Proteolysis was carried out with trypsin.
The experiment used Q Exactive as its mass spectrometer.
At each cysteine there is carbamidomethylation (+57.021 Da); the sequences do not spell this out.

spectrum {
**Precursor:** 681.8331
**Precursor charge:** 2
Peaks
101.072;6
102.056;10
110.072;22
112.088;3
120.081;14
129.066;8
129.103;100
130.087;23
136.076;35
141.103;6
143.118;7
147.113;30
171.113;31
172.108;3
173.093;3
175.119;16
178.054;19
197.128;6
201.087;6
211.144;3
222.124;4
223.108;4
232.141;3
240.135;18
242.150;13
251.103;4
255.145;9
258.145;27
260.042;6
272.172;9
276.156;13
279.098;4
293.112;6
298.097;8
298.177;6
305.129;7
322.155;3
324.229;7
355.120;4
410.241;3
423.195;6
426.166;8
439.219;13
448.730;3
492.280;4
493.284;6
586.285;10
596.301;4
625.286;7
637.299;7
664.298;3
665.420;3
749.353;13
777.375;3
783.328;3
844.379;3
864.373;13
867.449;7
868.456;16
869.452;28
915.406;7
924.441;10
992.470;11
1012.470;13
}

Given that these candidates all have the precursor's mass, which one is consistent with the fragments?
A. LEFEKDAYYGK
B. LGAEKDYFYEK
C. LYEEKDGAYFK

B fits best.

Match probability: 99%
What each peak is: 129.103 y1-H2O+, 136.076 immonium Y, 171.113 b2+, 147.113 y1+, 258.145 y2-H2O+, 130.087 y1-NH3+, 120.081 immonium F, 864.373 y6+, 439.219 y3+, 276.156 y2+, 242.150 b3+, 749.353 y5+, 992.470 y7+, 924.441 b8+, 102.056 immonium E, 586.285 y4+, 426.166 int DYF, 143.118 a2+, 625.286 y10++, 596.301 b6-H2O+, 777.375 b7+